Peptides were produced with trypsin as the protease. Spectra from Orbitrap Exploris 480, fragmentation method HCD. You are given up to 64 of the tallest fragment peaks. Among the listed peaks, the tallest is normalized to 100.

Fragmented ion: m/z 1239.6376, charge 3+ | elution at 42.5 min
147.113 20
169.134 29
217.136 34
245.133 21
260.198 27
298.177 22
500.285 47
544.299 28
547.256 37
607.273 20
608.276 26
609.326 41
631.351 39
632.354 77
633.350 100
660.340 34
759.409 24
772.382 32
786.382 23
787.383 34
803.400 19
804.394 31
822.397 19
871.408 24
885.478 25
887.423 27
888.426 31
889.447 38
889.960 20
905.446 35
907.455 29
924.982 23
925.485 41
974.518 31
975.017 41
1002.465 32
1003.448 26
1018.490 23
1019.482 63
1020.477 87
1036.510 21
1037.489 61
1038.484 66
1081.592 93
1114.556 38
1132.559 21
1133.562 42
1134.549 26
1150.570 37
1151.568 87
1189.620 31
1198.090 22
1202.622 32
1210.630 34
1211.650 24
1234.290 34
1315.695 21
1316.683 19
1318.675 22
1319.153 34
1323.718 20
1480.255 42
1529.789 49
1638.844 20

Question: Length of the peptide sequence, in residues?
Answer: Number of residues: 33.

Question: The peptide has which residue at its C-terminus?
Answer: The residue is lysine (K).

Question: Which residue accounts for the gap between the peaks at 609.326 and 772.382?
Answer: Delta = 163.056; match: tyrosine (Y) (residue mass 163.063).

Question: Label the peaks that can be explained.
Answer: y(1) at 147.113; a(2) at 217.136; b(2) at 245.133; y(2) at 260.198; b(5) at 547.256; y(5) at 609.326; b(6) at 660.340; b(7) at 759.409; y(6) at 772.382; y(7) at 885.478; b(17)^2+ at 924.982; b(17)^2+ isotope at 925.485; b(18)^2+ at 974.518; b(18)^2+ isotope at 975.017; y(9) at 1081.592; b(11) at 1202.622; y(10) at 1210.630; b(12) at 1315.695; y(11) at 1323.718; y(14) at 1638.844

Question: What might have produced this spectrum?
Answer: IMSTNIVADEKLPVHEAVMNSNLEPVLYSFDIK
Chance of being right: 99%
Close rivals: nothing close